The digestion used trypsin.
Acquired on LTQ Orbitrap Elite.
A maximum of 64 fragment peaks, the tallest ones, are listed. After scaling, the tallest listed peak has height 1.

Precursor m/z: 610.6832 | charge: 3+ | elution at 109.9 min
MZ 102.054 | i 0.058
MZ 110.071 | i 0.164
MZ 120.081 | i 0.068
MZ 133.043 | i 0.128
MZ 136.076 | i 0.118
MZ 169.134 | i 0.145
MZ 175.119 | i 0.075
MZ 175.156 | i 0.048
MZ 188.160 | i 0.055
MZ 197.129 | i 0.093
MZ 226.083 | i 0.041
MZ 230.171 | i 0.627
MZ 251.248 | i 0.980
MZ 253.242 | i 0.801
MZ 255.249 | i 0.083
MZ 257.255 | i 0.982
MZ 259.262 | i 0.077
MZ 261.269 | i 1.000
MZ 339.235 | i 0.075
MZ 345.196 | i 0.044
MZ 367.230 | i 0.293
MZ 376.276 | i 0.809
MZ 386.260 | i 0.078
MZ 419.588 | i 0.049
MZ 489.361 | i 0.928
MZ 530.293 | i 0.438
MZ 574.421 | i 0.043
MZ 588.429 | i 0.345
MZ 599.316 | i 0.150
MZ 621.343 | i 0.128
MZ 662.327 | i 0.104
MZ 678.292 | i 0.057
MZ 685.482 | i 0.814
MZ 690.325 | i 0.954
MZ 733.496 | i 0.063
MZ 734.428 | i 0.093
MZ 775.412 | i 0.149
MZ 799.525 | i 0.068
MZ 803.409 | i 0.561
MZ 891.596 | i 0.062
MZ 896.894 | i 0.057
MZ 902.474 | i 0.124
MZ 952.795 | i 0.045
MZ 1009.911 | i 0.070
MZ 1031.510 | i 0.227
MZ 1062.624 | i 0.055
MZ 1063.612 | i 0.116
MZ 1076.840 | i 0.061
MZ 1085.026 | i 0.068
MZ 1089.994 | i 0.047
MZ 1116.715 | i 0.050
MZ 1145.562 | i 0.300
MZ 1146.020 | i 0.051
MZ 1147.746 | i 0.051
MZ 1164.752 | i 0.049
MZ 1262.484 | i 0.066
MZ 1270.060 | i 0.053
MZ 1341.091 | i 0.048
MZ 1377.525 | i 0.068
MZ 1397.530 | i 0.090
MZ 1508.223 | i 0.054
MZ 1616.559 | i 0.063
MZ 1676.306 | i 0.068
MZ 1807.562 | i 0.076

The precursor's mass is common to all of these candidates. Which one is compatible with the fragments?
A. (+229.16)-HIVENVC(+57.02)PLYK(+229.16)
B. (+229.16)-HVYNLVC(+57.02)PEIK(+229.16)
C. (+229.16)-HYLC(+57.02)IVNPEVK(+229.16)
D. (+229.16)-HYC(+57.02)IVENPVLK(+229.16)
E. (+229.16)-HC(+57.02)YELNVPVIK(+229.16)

D, peptide (+229.16)-HYC(+57.02)IVENPVLK(+229.16). b and y ions matched: 2 for A, 3 for B, 4 for C, 12 for D and 7 for E.

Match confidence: 0.99
Fragment assignments: 102.054 immonium E; 110.071 immonium H; 133.043 immonium C(cam); 136.076 immonium Y; 169.134 internal PV-CO; 197.129 internal PV; 230.171 tag ion; 339.235 a1; 367.230 b1; 376.276 y1; 489.361 y2; 530.293 b2; 588.429 y3; 662.327 a3; 685.482 y4; 690.325 b3; 775.412 a4; 799.525 y5; 803.409 b4; 902.474 b5; 1031.510 b6; 1145.562 b7